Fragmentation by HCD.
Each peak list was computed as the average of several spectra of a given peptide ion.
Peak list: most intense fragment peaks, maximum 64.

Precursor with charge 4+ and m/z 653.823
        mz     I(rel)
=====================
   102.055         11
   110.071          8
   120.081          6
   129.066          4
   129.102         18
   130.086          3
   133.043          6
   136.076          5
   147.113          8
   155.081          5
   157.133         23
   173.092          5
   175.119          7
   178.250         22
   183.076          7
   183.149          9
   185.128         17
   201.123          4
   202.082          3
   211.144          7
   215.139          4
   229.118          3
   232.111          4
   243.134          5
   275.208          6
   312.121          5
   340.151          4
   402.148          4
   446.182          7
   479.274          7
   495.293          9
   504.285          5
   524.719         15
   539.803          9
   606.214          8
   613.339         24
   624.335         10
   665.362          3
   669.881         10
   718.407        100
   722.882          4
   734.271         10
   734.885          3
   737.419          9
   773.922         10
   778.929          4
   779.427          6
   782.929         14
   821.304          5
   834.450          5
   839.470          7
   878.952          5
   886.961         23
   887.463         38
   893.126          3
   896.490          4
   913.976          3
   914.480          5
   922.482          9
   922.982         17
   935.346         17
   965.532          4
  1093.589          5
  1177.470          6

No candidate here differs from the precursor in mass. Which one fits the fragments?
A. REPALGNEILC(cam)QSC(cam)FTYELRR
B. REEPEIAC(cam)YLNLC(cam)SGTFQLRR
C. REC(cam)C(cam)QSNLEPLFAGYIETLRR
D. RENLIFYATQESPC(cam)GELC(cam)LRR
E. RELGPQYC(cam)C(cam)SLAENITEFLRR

Option C, REC(cam)C(cam)QSNLEPLFAGYIETLRR. Per candidate, the matched b and y ions number 4 for A, 1 for B, 17 for C, 2 for D and 1 for E.

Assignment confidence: 99%
Fragment ions: 102.055 = immonium E; 120.081 = immonium F; 129.066 = internal-AG; 133.043 = immonium C(cam); 136.076 = immonium Y; 175.119 = y1; 183.149 = internal-PL-CO; 202.082 = internal-SN; 211.144 = internal-PL; 215.139 = internal-TL; 243.134 = internal-LE; 402.148 = b6-H2O^2; 446.182 = b3; 479.274 = y12^3; 504.285 = y8^2; 524.719 = b8^2; 539.803 = y9^2; 606.214 = b4; 613.339 = y10^2; 669.881 = y11^2; 718.407 = y12^2; 734.271 = b5; 773.922 = y13-H2O^2; 782.929 = y13^2; 821.304 = b6; 839.470 = y14^2; 896.490 = y15^2; 935.346 = b7; 1177.470 = b9